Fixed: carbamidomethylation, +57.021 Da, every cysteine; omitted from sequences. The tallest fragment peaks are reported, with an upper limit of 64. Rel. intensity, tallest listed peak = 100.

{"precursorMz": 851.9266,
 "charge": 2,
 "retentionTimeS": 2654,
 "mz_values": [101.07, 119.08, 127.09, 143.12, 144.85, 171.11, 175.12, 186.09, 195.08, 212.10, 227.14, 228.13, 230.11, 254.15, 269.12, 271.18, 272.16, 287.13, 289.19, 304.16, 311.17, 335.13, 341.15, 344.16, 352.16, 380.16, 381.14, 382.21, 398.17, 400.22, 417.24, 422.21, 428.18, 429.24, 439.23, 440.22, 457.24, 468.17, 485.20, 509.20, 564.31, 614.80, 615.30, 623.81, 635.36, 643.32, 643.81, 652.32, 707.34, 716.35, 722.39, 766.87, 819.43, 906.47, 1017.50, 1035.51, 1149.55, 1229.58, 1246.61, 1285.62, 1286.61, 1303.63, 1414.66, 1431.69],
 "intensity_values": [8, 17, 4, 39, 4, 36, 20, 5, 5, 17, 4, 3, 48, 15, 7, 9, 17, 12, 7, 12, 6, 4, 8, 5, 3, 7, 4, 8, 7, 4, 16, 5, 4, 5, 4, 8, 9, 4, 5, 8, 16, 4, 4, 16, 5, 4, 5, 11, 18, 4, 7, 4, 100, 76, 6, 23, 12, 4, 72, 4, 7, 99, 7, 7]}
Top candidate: GITQGPNESPSAFLER
Certainty: very high
Formula: C73H115N21O26
Matched intensity: 88%
Cleavages seen: 13 of 15
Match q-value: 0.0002
Measured neutral mass: 1701.839 Da
Annotation:
101.07  immonium Q
143.12  a2
171.11  b2
175.12  y1
186.09  internal QG
212.10  internal PN
230.11  internal TQ
254.15  b3-18
269.12  internal GPN
272.16  b3
287.13  y2-17
304.16  y2
341.15  internal PNE
382.21  b4-18
398.17  internal GPNE
400.22  b4
417.24  y3
428.18  internal PNES
429.24  a5
439.23  b5-18
440.22  b5-17
457.24  b5
564.31  y4
614.80  y11-18(2+)
615.30  y11-17(2+)
623.81  y11(2+)
643.32  y12-18(2+)
643.81  y12-17(2+)
652.32  y12(2+)
707.34  y13-18(2+)
716.35  y13(2+)
722.39  y6
766.87  y14(2+)
819.43  y7
906.47  y8
1017.50  y9-18
1035.51  y9
1149.55  y10
1229.58  y11-17
1246.61  y11
1285.62  y12-18
1286.61  b13
1303.63  y12
1414.66  y13-17
1431.69  y13

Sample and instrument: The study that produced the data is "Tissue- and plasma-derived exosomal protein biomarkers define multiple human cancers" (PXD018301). The study covers Homo sapiens and Mus musculus. Sample conditions: strain: AsPC-1 (pancreatic cancer cell line); material: exosomes from cell culture supernatant; extract: sequential ultracentrifugation, tryptic digest. Digestion: trypsin. The method of fragmentation was HCD.